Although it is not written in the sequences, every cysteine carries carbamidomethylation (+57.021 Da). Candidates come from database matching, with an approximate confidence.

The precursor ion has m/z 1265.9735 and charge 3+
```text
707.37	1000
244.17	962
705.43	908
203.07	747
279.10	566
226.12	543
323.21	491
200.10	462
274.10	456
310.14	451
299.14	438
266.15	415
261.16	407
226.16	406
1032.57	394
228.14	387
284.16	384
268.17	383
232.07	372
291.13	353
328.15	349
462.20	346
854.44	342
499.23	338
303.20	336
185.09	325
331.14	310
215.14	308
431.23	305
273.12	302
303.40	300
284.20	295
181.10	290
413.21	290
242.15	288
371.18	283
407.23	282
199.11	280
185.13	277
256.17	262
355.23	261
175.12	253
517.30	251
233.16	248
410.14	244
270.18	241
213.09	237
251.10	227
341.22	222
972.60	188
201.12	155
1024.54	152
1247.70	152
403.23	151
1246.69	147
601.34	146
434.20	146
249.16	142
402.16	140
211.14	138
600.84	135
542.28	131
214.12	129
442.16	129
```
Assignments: 203.07 is b2; 226.16 is y2-H2O; 244.17 is y2; 402.16 is b4; 407.23 is y3
Best match: SDAQPSVFLFQPSLDELHTGSASIVCILNDFYPK [possible, 60%]
Neutral mass: 3794.899 Da

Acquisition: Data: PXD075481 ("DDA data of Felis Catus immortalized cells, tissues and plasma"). Source organism: Felis catus. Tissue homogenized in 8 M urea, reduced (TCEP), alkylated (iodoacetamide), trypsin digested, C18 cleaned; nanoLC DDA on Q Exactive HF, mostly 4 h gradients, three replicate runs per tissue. Conditions of this sample: material: brain tissue; health: healthy. Enzyme: trypsin. Instrument and fragmentation method: Q Exactive HF, HCD.